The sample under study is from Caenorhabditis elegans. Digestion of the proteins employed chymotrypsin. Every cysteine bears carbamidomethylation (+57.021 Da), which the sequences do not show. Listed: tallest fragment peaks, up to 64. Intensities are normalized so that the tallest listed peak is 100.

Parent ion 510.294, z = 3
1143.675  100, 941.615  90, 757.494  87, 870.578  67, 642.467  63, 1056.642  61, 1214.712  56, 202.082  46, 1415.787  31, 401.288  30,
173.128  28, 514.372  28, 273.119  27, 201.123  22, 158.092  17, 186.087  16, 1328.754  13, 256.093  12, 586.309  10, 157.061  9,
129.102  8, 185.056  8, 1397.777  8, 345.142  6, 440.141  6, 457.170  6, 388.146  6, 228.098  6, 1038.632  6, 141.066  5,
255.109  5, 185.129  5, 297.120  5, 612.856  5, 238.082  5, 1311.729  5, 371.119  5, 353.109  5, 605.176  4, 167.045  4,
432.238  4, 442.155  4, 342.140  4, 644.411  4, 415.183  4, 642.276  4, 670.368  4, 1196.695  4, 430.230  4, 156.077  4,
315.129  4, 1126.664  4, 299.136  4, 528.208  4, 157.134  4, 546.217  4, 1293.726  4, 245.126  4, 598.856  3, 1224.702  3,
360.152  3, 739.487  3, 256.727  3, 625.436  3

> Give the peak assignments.
m/z 157.134: internal AL-CO
m/z 158.092: internal NA-CO
m/z 173.128: a2
m/z 185.129: internal AL
m/z 186.087: internal NA
m/z 201.123: b2
m/z 202.082: internal SN
m/z 255.109: internal SNA-H2O
m/z 273.119: internal SNA
m/z 345.142: internal ASDA
m/z 360.152: internal SNAS
m/z 388.146: internal NASD
m/z 401.288: y3
m/z 415.183: internal DALD
m/z 514.372: y4
m/z 598.856: y11-H2O++
m/z 625.436: y5-NH3
m/z 642.276: b7-NH3
m/z 642.467: y5
m/z 739.487: y6-H2O
m/z 757.494: y6
m/z 870.578: y7
m/z 941.615: y8
m/z 1038.632: y9-H2O
m/z 1056.642: y9
m/z 1143.675: y10
m/z 1196.695: y11-H2O
m/z 1214.712: y11
m/z 1311.729: y12-NH3
m/z 1328.754: y12
m/z 1397.777: b13
m/z 1415.787: y13

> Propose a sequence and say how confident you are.
ISNASDALDKIRLL
Assignment confidence: 99%

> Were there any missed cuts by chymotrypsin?
It contains 2, located after L8 and L13.

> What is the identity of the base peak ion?
The peak at m/z 1143.675 is assigned to y10, which represents the last 10 residues (SDALDKIRLL), charge 1+.

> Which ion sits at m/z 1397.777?
Ion b13 is the peak at m/z 1397.777: the first 13 residues (ISNASDALDKIRL), charge 1+.

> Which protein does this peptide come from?
Endoplasmin homolog (enpl-1, Q22235), residues 93 to 106.